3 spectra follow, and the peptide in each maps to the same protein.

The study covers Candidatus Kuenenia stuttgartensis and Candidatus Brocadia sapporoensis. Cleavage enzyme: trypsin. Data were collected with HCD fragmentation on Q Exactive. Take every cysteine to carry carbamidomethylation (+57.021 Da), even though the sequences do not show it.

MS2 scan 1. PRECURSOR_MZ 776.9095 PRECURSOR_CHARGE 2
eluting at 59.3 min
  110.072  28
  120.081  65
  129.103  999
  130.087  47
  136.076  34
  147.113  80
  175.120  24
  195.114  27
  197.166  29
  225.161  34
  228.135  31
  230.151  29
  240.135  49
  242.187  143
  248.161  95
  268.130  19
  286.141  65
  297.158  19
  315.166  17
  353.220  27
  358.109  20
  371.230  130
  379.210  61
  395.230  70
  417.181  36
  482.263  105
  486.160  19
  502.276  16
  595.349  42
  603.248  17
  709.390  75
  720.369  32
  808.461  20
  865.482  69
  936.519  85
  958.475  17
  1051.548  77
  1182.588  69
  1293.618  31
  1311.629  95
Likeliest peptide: LKEMDAGVNLSFTK - confident, 99%
Peaks accounted for: 147.113 -> y1 | 248.161 -> y2 | 395.230 -> y3 | 482.263 -> y4 | 595.349 -> y5 | 709.390 -> y6 | 808.461 -> y7 | 865.482 -> y8 | 936.519 -> y9 | 1051.548 -> y10 | 1182.588 -> y11 | 1311.629 -> y12 | 720.369 -> y13++ | 242.187 -> b2 | 371.230 -> b3 | 502.276 -> b4 | 958.475 -> b9 | 129.103 -> y1-H2O | 130.087 -> y1-NH3 | 230.151 -> y2-H2O | 1293.618 -> y12-H2O | 225.161 -> b2-NH3 | 353.220 -> b3-H2O | 228.135 -> int NL | 297.158 -> int NLS-H2O | 315.166 -> int NLS | 120.081 -> Imm-F

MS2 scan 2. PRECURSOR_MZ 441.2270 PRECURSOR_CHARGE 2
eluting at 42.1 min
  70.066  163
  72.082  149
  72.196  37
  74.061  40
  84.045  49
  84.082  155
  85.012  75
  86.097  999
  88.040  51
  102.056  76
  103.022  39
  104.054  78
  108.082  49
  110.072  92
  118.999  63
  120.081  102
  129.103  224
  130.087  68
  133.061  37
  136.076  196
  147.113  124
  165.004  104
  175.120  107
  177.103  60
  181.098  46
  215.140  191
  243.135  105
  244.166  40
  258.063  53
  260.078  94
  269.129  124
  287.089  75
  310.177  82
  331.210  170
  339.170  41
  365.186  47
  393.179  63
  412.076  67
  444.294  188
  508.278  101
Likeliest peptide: LEMPTYK - confident, 98%
Peaks accounted for: 147.113 -> y1 | 310.177 -> y2 | 508.278 -> y4 | 243.135 -> b2 | 129.103 -> y1-H2O | 130.087 -> y1-NH3 | 215.140 -> a2 | 70.066 -> Imm-P | 74.061 -> Imm-T | 84.045 -> Imm-E-H2O | 84.082 -> Imm-K-NH3 | 86.097 -> Imm-L/I | 102.056 -> Imm-E | 104.054 -> Imm-M | 136.076 -> Imm-Y

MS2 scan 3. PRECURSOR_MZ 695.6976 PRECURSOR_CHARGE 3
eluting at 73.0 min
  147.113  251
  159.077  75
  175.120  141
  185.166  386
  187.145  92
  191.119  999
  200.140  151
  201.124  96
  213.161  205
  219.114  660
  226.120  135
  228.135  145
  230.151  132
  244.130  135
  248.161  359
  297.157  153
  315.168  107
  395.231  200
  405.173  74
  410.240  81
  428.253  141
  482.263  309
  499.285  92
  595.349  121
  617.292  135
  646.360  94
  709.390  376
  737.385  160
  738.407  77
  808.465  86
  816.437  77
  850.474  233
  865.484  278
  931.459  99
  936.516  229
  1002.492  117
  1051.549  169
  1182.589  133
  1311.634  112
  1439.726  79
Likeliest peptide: FAADKLKEMDAGVNLSFTK - confident, 99%
Peaks accounted for: 147.113 -> y1 | 248.161 -> y2 | 395.231 -> y3 | 482.263 -> y4 | 595.349 -> y5 | 709.390 -> y6 | 808.465 -> y7 | 865.484 -> y8 | 936.516 -> y9 | 1051.549 -> y10 | 1182.589 -> y11 | 1311.634 -> y12 | 1439.726 -> y13 | 219.114 -> b2 | 646.360 -> b6 | 230.151 -> y2-H2O | 315.168 -> b6-NH3++ | 191.119 -> a2 | 200.140 -> int NL-CO | 201.124 -> int LS | 228.135 -> int NL | 244.130 -> int DK | 428.253 -> int ADKL

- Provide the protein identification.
  Hydroxylamine oxidoreductase (hao, Q1PX48, Kuenenia stuttgartiensis).

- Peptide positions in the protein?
  LEMPTYK (171-177), FAADKLKEMDAGVNLSFTK (354-372), LKEMDAGVNLSFTK (359-372).

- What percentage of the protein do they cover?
  26 out of 536 residues (5%).